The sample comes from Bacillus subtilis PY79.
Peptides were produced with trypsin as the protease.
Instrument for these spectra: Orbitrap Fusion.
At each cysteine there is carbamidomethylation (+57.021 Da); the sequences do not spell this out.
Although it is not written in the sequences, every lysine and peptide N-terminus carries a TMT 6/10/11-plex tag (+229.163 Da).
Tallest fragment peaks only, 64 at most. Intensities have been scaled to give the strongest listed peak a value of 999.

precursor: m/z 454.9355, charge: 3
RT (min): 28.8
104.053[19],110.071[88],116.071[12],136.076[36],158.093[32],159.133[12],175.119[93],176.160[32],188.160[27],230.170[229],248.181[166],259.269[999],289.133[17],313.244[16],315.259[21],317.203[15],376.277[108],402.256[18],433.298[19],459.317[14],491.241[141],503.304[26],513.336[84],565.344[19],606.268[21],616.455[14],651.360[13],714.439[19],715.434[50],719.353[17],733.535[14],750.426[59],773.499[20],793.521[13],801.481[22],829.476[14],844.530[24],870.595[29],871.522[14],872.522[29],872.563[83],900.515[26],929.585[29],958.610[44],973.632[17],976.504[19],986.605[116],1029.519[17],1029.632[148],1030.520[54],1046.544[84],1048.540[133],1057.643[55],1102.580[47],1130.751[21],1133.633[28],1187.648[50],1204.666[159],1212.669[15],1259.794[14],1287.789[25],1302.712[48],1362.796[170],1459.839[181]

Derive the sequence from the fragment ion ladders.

A precursor at m/z 454.9355 with charge 3+ means a neutral mass of 1361.785 Da.

y-ion series, C-terminus onward, starting at 19.018 (water plus a proton):
y1 175.119: +156.101 = R
y ion 491.241: +316.122 = maybe C(+57.02) + R; order not shown
y ion 606.268: +115.027 = a gap consistent with D
y ion 719.353: +113.085 = L/I
Delta (MH+ - last y): 643.44 = maybe G + K(+229.16), after taking off the terminal +229.16; order not shown

From a start of one proton (1.007), the b ions read from the N-terminal end:
b ion 872.563: +871.556 = an unassigned stretch
b ion 929.585: +57.022 = G
b ion 986.605: +57.020 = G
b ion 1057.643: +71.038 = A
How far from the last b ion to MH+ minus water? 287.14 = maybe M + R, or T + W; order not shown

Given the precursor mass, the b ion at 1057.643 and the y ion at 175.119 break bonds that are 131.04 apart: M

Reading, N- to C-terminus: [643.44 Da]L[115.027 Da]GGAMR (unresolved stretches are given as masses). Each L may be isoleucine.

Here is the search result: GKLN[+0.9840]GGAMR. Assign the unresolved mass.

[+229.1629]-GK[+229.1629] weighs 643.442, for the gap of 643.44.
N[+0.9840] weighs 115.027, for the gap of 115.027.
Whole peptide: calculated 1361.786 Da, measured 1361.785.

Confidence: 0.99
Interpreted peaks: M immonium at 104.053, y(1)-NH3 at 158.093, y(1) at 175.119, whole tag at 230.170, y(2)-NH3 at 289.133, y(5) at 491.241, y(6) at 606.268, a(2) at 616.455, y(7) at 719.353, b(4) at 872.563, b(5) at 929.585, a(6) at 958.610, b(6) at 986.605, b(7) at 1057.643, precursor at 1362.796